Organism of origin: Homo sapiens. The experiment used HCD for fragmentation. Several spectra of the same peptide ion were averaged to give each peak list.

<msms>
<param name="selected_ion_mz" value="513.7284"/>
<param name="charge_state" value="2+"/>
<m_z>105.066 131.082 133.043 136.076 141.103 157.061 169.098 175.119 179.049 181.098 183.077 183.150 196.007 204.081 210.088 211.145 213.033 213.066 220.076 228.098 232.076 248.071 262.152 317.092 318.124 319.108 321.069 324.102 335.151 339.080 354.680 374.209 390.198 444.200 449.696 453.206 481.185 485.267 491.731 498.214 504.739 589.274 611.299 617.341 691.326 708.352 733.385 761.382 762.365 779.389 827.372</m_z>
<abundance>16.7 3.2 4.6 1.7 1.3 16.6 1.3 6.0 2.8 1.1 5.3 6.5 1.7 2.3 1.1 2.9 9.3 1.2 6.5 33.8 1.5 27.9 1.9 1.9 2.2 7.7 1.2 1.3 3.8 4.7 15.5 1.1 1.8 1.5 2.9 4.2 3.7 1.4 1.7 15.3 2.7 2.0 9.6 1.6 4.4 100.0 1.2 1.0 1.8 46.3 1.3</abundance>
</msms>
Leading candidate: SC[Carbamidomethyl]APIYC[Carbamidomethyl]R (confidence 99%)
Modified residues: carbamidomethylation on C2 and carbamidomethylation on C7; Formula: C42H67N13O13S2; Protein match: Keratin-associated protein 9-7 (KRTAP9-7, A8MTY7); Location: 105-112; Residues the ladder does not order: S1-C2
Labelled peaks: 133.043 (C(cam) immonium); 136.076 (Y immonium); 141.103 (int(AP-28)); 169.098 (int(AP)); 175.119 (y1); 183.150 (int(PI-28)); 204.081 (int(C[Carbamidomethyl]A-28)); 211.145 (int(PI)); 220.076 (a2); 232.076 (int(C[Carbamidomethyl]A)); 248.071 (b2); 318.124 (y2-17); 319.108 (b3); 324.102 (int(YC[Carbamidomethyl])); 335.151 (y2); 354.680 (y5^2); 374.209 (int(PIY)); 390.198 (y6^2); 481.185 (y3-17); 498.214 (y3); 611.299 (y4); 691.326 (y5-17); 708.352 (y5); 762.365 (y6-17); 779.389 (y6)